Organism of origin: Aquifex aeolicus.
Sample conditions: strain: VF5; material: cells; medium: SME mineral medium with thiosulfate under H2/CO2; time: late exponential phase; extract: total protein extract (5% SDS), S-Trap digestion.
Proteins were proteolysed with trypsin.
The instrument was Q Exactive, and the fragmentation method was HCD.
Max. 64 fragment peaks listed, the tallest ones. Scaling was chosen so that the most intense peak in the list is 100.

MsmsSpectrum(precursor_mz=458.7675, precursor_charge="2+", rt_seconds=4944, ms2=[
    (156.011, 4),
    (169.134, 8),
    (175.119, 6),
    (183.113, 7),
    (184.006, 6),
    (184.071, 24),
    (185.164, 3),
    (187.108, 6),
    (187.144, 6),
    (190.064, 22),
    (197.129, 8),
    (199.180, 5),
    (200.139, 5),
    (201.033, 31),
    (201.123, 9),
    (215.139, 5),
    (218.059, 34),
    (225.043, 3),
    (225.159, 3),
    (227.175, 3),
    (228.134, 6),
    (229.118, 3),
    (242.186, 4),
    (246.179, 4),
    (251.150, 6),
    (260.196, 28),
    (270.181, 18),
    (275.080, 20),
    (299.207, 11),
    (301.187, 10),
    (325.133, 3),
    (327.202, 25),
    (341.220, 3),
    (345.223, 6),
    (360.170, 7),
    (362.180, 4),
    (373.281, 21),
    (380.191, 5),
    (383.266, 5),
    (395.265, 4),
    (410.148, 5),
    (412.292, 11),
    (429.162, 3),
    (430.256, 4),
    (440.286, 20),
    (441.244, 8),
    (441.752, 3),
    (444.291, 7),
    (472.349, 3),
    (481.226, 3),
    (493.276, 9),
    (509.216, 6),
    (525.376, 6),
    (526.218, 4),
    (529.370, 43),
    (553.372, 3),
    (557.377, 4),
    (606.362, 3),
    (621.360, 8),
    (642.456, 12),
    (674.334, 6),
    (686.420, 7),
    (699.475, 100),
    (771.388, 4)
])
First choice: GC(+57.02)GIGVILK
Chance of being right: 0.99
Could also be: none
Mods: carbamidomethylation on C2
Calculated mass: 915.5212 Da
Mass error: -0.8 ppm
Explained intensity: 53%
Cleavages seen: 7 of 8
From protein: Ribose-phosphate pyrophosphokinase (prs, O67556)
Protein's organism: Aquifex aeolicus
Measured neutral mass: 915.520 Da
Interpreted peaks:
y2	260.196
y3	373.281
y4	472.349
y5	529.370
y6	642.456
y7	699.475
y8(2+)	430.256
b2	218.059
b3	275.080
y2-H2O	242.186
a2	190.064
internal IL-CO	199.180
internal IL	227.175
internal GIG	228.134
internal IGV	270.181
internal GIGV	327.202
internal IGVI	383.266